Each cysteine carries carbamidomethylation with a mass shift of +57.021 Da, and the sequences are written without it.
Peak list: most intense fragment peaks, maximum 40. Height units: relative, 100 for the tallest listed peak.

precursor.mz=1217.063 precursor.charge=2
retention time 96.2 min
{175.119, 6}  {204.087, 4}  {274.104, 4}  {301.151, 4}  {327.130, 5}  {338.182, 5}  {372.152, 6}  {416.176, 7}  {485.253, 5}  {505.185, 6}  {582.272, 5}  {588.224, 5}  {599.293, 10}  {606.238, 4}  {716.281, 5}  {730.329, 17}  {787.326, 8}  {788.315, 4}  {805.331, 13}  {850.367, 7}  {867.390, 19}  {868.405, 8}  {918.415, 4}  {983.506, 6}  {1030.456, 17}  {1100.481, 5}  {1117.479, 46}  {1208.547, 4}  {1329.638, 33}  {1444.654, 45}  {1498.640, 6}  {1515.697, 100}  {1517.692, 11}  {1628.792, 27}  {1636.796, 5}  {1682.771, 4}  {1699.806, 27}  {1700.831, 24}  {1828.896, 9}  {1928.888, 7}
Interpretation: SGSSADTQAIADIVSYHMNFYR 99%
Calculated monoisotopic mass: 2432.1067 Da
Share of listed intensity explained: 84%
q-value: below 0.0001
Ion assignments: 175.119: y1, 274.104: internal SAD, 301.151: internal TQA, 338.182: y2, 372.152: b5-18, 416.176: internal ADTQ, 485.253: y3, 505.185: b6, 582.272: y4-17, 588.224: b7-18, 599.293: y4, 606.238: b7, 716.281: b8-18, 730.329: y5, 787.326: b9-18, 788.315: b9-17, 805.331: b9, 850.367: y6-17, 867.390: y6, 918.415: b10, 1030.456: y7, 1100.481: y8-17, 1117.479: y8, 1208.547: precursor-17^2, 1329.638: y10, 1444.654: y11, 1515.697: y12, 1628.792: y13, 1682.771: y14-17, 1699.806: y14

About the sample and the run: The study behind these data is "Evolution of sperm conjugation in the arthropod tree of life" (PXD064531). Sample conditions: organism: Cuerna striata; material: spermatostyles (pooled from several males); extract: SDS-PAGE gel slice, in-gel tryptic digest; fraction: gel slice 3. The proteins had been digested by trypsin. Source instrument: Orbitrap Fusion Lumos.